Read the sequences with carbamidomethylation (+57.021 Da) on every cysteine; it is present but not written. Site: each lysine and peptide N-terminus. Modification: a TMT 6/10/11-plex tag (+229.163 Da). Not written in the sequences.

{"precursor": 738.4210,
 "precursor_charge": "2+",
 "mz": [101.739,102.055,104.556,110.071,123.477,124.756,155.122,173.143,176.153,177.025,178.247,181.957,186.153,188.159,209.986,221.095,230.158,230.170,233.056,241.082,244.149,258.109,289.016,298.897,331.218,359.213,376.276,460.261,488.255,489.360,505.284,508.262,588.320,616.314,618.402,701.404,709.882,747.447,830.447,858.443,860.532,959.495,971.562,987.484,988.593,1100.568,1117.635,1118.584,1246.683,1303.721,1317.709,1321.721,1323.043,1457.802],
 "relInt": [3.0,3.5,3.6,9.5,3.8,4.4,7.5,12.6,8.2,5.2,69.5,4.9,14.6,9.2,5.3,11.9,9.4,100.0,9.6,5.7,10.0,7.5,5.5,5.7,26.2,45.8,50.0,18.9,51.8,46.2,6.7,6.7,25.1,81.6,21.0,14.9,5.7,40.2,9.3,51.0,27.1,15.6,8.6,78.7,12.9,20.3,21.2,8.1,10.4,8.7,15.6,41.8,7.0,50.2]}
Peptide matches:
1) EEQIEELK (very high)
Modifications: only the fixed ones; Chemical formula: C59[13C]8H112N12[15N]2O22; Calculated monoisotopic mass: 1474.8285 Da; Precursor error: -0.7 ppm; Matched intensity: 66%; Backbone bonds with an ion: 7 of 7; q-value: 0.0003; Source protein: Thyroid receptor-interacting protein 11 (TRIP11, Q15643); Species: Homo sapiens; Neutral mass: 1474.827 Da
Peak annotations: 376.276 -> y1 | 489.360 -> y2 | 618.402 -> y3 | 747.447 -> y4 | 860.532 -> y5 | 988.593 -> y6 | 1117.635 -> y7 | 359.213 -> b1 | 488.255 -> b2 | 616.314 -> b3 | 858.443 -> b5 | 987.484 -> b6 | 1100.568 -> b7 | 971.562 -> y6-NH3 | 331.218 -> a1 | 460.261 -> a2 | 588.320 -> a3 | 830.447 -> a5 | 959.495 -> a6 | 258.109 -> EQ internal | 102.055 -> immonium E | 230.170 -> whole tag

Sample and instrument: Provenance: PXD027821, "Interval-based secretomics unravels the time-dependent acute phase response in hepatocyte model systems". Sample species: Homo sapiens. Recorded for this sample: material: secretome (cell culture supernatant). Enzyme: trypsin. Analysis was carried out on Q Exactive.